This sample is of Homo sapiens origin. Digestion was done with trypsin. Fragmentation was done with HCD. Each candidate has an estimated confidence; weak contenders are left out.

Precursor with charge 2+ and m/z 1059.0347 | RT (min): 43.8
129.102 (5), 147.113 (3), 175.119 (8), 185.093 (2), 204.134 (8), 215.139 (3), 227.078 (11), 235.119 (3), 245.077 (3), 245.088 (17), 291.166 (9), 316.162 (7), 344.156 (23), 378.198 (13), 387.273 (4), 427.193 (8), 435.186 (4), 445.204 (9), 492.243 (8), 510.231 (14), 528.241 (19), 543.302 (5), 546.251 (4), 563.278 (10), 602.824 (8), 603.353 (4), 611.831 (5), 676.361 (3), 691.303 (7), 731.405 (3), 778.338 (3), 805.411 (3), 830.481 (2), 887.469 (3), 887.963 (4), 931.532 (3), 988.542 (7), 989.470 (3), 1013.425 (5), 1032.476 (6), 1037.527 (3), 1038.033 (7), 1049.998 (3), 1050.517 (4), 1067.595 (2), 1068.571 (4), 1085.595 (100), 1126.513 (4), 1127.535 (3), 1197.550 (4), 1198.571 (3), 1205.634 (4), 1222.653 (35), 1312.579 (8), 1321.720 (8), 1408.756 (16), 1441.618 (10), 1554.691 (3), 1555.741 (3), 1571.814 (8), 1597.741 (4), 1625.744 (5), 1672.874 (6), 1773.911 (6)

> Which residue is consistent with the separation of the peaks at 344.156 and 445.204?
Measured gap 101.048 versus residue mass 101.048: a match to threonine (T).

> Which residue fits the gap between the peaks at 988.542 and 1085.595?
A gap of 97.053 fits proline (P), residue mass 97.053.

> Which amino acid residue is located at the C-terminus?
The residue is arginine (R).

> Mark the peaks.
175.119: y1 +R; 387.273: y3 +LV; 731.405: y6 +QSE; 830.481: y7 +V; 988.542: y9 +GT; 1085.595: y10 +P; 543.302: y10(2+); 1222.653: y11 +H; 611.831: y11(2+); 1321.720: y12 +V; 1408.756: y13 +S; 1571.814: y14 +Y; 1672.874: y15 +T; 1773.911: y16 +T; 887.469: y16(2+); 245.088: b3 +[+43.0058]-GSG; 344.156: b4 +V; 445.204: b5 +T; 546.251: b6 +T; 1032.476: b10; 1067.595: y10-H2O; 1068.571: y10-NH3; 1205.634: y11-NH3; 602.824: y11-H2O(2+); 227.078: b3-H2O; 427.193: b5-H2O; 528.241: b6-H2O; 691.303: b7-H2O; 778.338: b8-H2O; 316.162: a4; 1050.517: parent-NH3(2+); 235.119: internal HP; 887.963: y16(2+) 13C

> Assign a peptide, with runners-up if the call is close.
[+43.0058]-GSGVTTYSVHPGTVQSELVR
Estimated confidence: firm